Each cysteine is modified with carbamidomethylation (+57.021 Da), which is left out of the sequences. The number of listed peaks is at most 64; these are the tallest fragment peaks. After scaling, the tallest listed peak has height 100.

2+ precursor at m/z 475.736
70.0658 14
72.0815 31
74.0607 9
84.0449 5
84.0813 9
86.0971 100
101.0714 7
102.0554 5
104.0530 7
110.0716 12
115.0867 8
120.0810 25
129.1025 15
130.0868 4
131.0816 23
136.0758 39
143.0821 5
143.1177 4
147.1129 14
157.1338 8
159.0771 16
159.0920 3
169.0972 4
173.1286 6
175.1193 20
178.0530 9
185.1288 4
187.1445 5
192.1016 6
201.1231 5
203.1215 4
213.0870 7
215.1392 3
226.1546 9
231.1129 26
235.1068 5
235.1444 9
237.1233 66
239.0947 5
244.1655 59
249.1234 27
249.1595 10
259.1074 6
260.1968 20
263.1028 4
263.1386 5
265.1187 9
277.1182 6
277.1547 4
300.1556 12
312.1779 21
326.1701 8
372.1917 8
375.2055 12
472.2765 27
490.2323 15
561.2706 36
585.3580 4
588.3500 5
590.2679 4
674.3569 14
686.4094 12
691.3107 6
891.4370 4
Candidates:
#1 EFLADMPK | 99%
Molecular formula: C43H67N9O13S | Backbone bonds with an ion: 6 of 7 | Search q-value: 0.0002 | Source protein: NADH-quinone oxidoreductase subunit D (nuoD, Q0RRW5) | Species: Frankia alni | Measured neutral mass: 949.457 Da
Peak annotations: {"L/I immonium": 86.10, "y2": 244.17, "y5": 561.27, "a2": 249.12, "F immonium": 120.08, "y1-18": 129.10, "y4": 490.23, "y6": 674.36, "y1": 147.11, "P immonium": 70.07, "internal-LAD": 300.16, "y3": 375.21, "y2-18": 226.15, "K-17 immonium": 84.08, "b3-18": 372.19, "M immonium": 104.05, "b2-18": 259.11, "b2": 277.12, "E-18 immonium": 84.04, "a1": 102.06, "y1-17": 130.09}

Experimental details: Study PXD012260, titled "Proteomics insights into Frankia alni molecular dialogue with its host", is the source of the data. The specimen is from Frankia alni ACN14a. Conditions of this sample: strain: ACN14a. Proteolysis was carried out with trypsin. Instrument for these spectra: Q Exactive.